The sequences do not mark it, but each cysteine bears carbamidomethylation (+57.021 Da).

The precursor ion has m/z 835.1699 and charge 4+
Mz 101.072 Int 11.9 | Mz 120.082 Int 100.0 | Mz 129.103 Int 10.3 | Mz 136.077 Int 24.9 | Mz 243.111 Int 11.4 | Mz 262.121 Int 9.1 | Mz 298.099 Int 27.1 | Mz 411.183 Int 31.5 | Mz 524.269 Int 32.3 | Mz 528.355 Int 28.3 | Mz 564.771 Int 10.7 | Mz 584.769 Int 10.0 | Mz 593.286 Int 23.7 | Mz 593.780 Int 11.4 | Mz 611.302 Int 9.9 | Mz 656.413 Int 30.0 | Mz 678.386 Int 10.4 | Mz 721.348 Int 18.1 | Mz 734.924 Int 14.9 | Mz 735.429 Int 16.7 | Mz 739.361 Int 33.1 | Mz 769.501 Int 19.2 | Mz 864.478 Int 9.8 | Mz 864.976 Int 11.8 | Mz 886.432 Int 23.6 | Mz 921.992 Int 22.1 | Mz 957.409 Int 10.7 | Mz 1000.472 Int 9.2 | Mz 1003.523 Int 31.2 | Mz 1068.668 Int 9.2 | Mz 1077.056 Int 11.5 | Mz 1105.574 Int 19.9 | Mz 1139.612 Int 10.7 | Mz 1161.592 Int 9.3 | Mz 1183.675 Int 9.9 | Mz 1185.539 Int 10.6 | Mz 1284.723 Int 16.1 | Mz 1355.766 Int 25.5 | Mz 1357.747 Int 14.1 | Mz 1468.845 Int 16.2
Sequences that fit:
  CHIISQFNQGFYDCVIATDAEVLGAPVKGK	99%
Mass error: +7.0 ppm
Protein match: Probable ATP-dependent RNA helicase DDX56 (DDX56, Q9NY93)
Protein positions: 298-327
Species: Homo sapiens
Marked peaks:
120.082 imm F
739.361 b6
524.269 b4
411.183 b3
1003.523 y19++
656.413 y7
528.355 y5
298.099 b2
1355.766 y14
136.077 imm Y
593.286 b10++
886.432 b7
921.992 y18++
1105.574 y21++
769.501 y8
721.348 b6-H2O
735.429 y15++ 13C
1468.845 y15
1284.723 y13
734.924 y15++
101.072 imm Q
864.976 y17++ 13C
1077.056 y20++
243.111 internal NQ
564.771 b9++
678.386 y14++
129.103 y1-H2O
584.769 b10-NH3++
1183.675 y12
611.302 b5
864.478 y17++
1000.472 b8
262.121 internal FN

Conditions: Species of origin: Homo sapiens. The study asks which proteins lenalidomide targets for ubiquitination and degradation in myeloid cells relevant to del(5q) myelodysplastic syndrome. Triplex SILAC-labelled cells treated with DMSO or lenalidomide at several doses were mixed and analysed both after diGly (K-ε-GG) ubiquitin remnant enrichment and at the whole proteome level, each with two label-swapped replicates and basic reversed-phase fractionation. Sample details: extract: whole proteome; method: triplex SILAC (light/medium/heavy), basic reversed-phase fractionation, Q Exactive; silac mix: light DMSO, medium lenalidomide 1 uM, heavy lenalidomide 10 uM; fraction: 21. The peptides result from digestion with trypsin. Fragmentation: HCD.